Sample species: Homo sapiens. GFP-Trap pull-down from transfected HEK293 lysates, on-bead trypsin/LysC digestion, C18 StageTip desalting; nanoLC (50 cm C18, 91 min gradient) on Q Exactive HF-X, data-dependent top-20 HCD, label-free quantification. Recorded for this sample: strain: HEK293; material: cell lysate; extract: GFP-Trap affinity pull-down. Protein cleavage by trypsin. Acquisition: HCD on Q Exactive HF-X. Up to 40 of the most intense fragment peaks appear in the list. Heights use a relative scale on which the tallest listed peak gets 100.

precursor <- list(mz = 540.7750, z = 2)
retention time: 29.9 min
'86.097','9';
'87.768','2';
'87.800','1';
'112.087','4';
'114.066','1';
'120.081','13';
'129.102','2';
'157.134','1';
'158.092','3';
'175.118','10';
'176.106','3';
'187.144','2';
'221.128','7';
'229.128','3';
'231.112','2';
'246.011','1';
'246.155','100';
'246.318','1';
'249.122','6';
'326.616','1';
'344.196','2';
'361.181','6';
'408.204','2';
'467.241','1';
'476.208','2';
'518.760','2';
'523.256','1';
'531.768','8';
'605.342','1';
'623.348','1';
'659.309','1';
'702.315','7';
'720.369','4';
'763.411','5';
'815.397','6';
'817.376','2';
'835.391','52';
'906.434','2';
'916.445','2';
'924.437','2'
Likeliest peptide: FTISRDN[+0.9840]AR
Posterior probability: 99%
Modifications: deamidation on N7 | Formula: C45H73N15O16 | Share of listed intensity explained: 90% | Backbone bonds with an ion: 6 of 8
Marked peaks:
'86.097','9' imm. L/I;
'87.768','2' none;
'87.800','1' none;
'112.087','4' imm. R-NH3;
'114.066','1' none;
'120.081','13' imm. F;
'129.102','2' none;
'157.134','1' none;
'158.092','3' y1-NH3;
'175.118','10' y1;
'176.106','3' none;
'187.144','2' none;
'221.128','7' a2;
'229.128','3' y2-NH3;
'231.112','2' b2-H2O;
'246.011','1' none;
'246.155','100' y2;
'246.318','1' none;
'249.122','6' b2;
'326.616','1' none;
'344.196','2' b3-H2O;
'361.181','6' y3;
'408.204','2' y7-NH3^2;
'467.241','1' y8^2;
'476.208','2' y4;
'518.760','2' none;
'523.256','1' none;
'531.768','8' prec-H2O^2;
'605.342','1' b5;
'623.348','1' none;
'659.309','1' none;
'702.315','7' y6-NH3;
'720.369','4' b6;
'763.411','5' none;
'815.397','6' y7-NH3;
'817.376','2' b7-H2O;
'835.391','52' b7;
'906.434','2' b8;
'916.445','2' y8-NH3;
'924.437','2' none